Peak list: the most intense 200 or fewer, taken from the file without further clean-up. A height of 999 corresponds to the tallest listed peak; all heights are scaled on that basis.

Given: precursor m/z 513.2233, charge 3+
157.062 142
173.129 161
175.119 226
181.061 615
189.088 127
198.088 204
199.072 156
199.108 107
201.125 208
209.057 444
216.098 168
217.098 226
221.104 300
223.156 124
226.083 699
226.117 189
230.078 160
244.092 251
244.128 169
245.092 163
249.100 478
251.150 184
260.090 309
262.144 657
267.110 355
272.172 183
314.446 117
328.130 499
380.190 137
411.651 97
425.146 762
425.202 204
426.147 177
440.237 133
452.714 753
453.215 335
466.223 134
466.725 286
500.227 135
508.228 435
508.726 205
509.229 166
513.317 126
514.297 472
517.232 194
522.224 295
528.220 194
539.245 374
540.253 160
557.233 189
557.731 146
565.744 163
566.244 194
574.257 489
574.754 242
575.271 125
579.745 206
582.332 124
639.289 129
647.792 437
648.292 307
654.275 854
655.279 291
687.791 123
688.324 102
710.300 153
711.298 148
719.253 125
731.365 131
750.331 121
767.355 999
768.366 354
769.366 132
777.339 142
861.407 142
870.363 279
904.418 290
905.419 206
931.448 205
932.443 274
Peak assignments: y2 +DK (262.14) | y3 +Y (425.20) | y4 +N (539.25) | y5 +D (654.28) | y6 +I (767.36) | y7 +H (904.42) | y7^2+ (452.71) | y8^2+ +E (517.23) | y9^2+ +N (574.26) | y10^2+ +F (647.79) | b2 +EN (244.09) | b9^2+ (557.23) | y2-H2O (244.13) | y4-NH3 (522.22) | y6-NH3 (750.33) | y8-H2O^2+ (508.23) | y9-NH3^2+ (565.74) | b2-H2O (226.08) | a2 (216.10) | int(HI-CO) (223.16) | int(DN) (230.08) | int(EH-H2O) (249.10) | int(HI) (251.15) | int(EH) (267.11) | int(FNEH) (528.22) | y7^2+ M+1 (453.22) | y8-H2O^2+ M+1 (508.73) | y8-H2O^2+ M+2 (509.23) | y4 M+1 (540.25) | b9^2+ M+1 (557.73) | y9-NH3^2+ M+1 (566.24) | y9^2+ M+1 (574.75) | y10^2+ M+1 (648.29) | y5 M+1 (655.28) | y7 M+1 (905.42)
Candidate peptides: {"ENFNEHIDNYDK": "99%"}
Molecular formula: C66H92N18O25; Mass error: -0.0 ppm; Bonds covered: 9 of 11; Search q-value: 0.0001; Order taken from the database: E1-N2, D11-K12

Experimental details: The digest was prepared with trypsin. Fragmented using HCD.